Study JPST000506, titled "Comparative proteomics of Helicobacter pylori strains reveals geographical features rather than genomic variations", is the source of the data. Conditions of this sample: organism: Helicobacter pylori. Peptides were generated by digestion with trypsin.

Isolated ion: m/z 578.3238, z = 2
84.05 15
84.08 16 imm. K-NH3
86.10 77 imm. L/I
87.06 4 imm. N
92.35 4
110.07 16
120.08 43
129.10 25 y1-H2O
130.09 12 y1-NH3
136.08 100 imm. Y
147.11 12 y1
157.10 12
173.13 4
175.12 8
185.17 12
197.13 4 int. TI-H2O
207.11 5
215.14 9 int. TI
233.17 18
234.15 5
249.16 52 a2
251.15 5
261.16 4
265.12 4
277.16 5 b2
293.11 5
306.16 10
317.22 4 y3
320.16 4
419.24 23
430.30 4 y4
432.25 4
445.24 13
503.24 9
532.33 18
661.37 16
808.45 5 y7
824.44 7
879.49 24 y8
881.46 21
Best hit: YIAYNTIGIK - 0.99
Modifications: none | Calculated mass: 1154.6336 Da | Cleavages seen: 5 of 9 | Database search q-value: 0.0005